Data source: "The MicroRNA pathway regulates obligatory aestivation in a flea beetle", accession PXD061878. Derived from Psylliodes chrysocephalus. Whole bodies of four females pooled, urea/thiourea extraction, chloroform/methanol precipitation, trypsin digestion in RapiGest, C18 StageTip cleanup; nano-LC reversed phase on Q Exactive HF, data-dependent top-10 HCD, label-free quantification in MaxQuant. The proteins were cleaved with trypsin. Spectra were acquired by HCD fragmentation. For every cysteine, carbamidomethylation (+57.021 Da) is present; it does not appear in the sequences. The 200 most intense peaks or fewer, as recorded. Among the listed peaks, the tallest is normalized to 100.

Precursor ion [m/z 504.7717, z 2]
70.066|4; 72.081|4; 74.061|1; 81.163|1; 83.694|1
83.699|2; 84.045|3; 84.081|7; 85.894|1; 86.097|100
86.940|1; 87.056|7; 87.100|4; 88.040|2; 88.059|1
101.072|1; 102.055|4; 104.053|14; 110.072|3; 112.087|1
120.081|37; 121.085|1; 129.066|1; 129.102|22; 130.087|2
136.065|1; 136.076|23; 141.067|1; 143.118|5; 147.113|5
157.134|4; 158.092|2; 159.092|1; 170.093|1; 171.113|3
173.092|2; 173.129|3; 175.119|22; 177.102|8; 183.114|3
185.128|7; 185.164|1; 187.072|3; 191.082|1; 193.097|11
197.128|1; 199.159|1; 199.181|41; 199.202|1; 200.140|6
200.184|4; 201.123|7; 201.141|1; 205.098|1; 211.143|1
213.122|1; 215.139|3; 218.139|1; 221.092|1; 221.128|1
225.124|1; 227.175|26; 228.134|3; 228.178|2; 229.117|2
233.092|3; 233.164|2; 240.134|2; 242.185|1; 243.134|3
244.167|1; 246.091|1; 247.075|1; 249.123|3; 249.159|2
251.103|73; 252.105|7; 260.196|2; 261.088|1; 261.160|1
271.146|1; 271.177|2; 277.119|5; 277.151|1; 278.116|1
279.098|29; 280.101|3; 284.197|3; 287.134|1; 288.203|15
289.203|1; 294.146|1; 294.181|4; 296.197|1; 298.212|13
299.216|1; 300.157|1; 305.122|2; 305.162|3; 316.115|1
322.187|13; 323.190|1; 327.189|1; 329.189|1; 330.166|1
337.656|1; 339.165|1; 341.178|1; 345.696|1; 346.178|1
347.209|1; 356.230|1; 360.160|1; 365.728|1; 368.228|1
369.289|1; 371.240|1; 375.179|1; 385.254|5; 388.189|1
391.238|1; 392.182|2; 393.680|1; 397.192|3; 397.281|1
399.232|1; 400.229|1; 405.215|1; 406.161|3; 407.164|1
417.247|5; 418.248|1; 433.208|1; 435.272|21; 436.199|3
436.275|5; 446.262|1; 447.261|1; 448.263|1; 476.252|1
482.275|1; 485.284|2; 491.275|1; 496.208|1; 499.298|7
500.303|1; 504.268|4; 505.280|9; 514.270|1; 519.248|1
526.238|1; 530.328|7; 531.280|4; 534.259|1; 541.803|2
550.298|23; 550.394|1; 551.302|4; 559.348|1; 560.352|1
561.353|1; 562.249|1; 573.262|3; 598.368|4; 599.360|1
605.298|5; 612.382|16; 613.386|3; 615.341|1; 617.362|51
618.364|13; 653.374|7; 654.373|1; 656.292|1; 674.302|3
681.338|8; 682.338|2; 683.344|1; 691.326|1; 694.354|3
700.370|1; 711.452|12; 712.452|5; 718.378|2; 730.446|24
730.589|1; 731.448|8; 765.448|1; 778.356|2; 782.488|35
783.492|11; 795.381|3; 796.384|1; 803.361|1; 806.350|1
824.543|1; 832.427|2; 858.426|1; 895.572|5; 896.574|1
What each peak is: imm E-H2O at 84.045, imm L/I at 86.097, imm L/I 13C at 87.100, a1 at 88.040, imm E at 102.055, imm R-NH3 at 112.087, imm Y at 136.076, y1-NH3 at 158.092, internal-IS-CO at 173.129, y1 at 175.119, internal-IS-H2O at 183.114, internal-IS at 201.123, internal-LE-CO at 215.139, internal-LE-H2O at 225.124, internal-LE at 243.134, a2 at 251.103, a2 13C at 252.105, b2-H2O at 261.088, y2-NH3 at 271.177, b2 at 279.098, b2 13C at 280.101, y2 at 288.203, y2 13C at 289.203, internal-SLE at 330.166, y6++ at 365.728, b3 at 392.182, y3-H2O at 399.232, y3 at 417.247, y3 13C at 418.248, y4 at 530.328, y5 at 617.362, y5 13C at 618.364, y6 at 730.446, y6 13C at 731.448
Call: DYISLELR
Conf.: 0.99
Chemical formula: C45H73N11O15
Mass error: +0.1 ppm
Share of listed intensity explained: 42%
Cleavages seen: 6 of 7
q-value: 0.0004
Species: Psylliodes chrysocephalus
Neutral mass: 1007.529 Da
Likely also present: ILAVLNPLR (2+, m/z 504.83): b2 at 227.175, b3 at 298.212, y3 at 385.254, b4 at 397.281, y4 at 499.298, y5 at 612.382, y6 at 711.452, y7 at 782.488, y8 at 895.572